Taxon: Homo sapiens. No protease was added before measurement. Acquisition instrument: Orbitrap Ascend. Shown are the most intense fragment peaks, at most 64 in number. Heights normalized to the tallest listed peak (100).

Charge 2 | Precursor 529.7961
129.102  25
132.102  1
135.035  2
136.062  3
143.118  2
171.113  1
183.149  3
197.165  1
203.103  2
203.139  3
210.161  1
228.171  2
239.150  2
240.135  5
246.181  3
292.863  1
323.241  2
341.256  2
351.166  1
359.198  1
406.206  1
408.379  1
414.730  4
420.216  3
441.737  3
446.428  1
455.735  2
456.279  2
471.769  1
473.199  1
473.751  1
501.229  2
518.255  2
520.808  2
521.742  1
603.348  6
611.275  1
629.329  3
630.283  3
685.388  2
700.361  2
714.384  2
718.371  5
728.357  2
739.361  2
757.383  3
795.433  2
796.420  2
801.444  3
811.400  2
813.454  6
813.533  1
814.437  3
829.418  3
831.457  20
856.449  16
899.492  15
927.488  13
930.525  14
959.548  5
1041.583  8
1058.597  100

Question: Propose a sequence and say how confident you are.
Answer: KEENKQVAL [confident, 99%]

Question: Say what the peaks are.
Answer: 856.45: b7, 899.49: a8, 927.49: b8, 240.14: b2-H2O, 203.14: y2, 801.44: y7, 420.22: b7-NH3++, 757.38: b6, 629.33: b5, 501.23: b4, 455.74: b8-NH3++, 132.10: y1
Looks chimeric with: KVIDTQQKV, charge 2, m/z 529.81; its peaks: 228.17: b2, 246.18: y2, 341.26: b3, 456.28: b4, 603.35: y5, 685.39: b6, 718.37: y6, 831.46: y7, 930.53: y8